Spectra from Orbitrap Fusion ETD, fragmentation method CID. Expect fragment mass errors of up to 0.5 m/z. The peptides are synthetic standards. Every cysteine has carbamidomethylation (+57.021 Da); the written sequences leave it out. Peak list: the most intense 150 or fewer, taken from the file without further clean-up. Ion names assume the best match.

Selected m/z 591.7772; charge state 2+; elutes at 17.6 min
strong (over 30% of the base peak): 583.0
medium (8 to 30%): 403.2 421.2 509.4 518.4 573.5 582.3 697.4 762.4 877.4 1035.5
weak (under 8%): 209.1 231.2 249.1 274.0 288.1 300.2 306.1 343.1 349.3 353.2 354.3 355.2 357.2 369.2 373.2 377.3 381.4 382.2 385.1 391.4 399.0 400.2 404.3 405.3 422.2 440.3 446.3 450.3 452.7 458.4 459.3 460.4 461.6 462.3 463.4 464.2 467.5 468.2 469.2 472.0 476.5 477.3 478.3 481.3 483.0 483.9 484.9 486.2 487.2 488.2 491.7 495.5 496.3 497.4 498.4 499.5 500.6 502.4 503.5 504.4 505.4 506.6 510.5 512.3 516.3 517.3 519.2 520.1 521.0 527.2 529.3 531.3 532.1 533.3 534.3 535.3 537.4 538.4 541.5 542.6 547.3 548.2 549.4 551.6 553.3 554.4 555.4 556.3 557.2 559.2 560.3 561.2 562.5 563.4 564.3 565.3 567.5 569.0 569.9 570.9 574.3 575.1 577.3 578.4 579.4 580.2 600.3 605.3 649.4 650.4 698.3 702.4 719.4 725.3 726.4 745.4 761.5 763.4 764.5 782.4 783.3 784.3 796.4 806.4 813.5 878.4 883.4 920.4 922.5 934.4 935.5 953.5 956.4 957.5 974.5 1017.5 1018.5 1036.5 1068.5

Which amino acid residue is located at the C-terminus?
E, glutamate.

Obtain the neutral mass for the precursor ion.
Using (m/z − 1.00728) × 2, the mass is 1181.540 Da.

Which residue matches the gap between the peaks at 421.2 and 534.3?
Taking the difference yields 113.1, in agreement with leucine or isoleucine (L/I), residue mass 113.1.

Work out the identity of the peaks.
249.1: y2, 421.2: y4, 534.3: y5, 974.5: y10, 209.1: b2, 578.4: b6, 649.4: b7, 762.4: b8, 934.4: b10, 1035.5: b11, 518.4: b11++, 403.2: y4-H2O, 956.4: y10-H2O, 560.3: b6-H2O, 509.4: b11-H2O++, 877.4: y9 or b9, 583.0: parent-H2O++, 404.3: y4-H2O iso1, 422.2: y4 iso1, 650.4: b7 iso1, 763.4: b8 iso1, 935.5: b10 iso1, 957.5: y10-H2O iso1, 1036.5: b11 iso1

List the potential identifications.
AHPASNAIDGTE
Posterior probability: 99%

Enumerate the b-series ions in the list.
b2, b6, b7, b8, b10 and b11.

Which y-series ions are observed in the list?
y2, y4, y5 and y10.